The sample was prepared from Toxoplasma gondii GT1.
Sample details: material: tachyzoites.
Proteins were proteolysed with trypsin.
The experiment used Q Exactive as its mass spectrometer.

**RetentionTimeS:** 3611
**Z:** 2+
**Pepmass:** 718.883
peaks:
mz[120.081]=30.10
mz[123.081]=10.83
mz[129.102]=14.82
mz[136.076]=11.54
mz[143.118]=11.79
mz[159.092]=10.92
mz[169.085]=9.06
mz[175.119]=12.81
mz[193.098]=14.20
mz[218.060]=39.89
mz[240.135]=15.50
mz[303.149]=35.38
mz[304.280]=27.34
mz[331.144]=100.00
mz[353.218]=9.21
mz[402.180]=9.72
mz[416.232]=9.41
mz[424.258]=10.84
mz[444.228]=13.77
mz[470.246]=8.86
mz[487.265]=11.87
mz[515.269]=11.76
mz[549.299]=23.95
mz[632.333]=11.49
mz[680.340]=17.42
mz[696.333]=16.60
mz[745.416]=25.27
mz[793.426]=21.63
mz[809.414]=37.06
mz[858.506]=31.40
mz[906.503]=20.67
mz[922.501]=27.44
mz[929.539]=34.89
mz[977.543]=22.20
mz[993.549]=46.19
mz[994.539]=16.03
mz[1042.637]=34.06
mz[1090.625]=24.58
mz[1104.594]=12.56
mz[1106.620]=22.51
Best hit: C[Carbamidomethyl]GILAILM[Oxidation]SSLSR [0.99]
Elemental formula: C60H109N17O19S2 | Matched intensity: 57% | Backbone bonds with an ion: 8 of 12 | Protein's organism: Toxoplasma gondii | Neutral mass: 1435.751 Da
Ion assignments:
175.119 y1
218.060 b2
303.149 a3
331.144 b3
416.232 a4
444.228 b4
515.269 b5
549.299 y5
632.333 y6-CH4SO
696.333 y6
745.416 y7-CH4SO
809.414 y7
858.506 y8-CH4SO
922.501 y8
929.539 y9-CH4SO
993.549 y9
1106.620 y10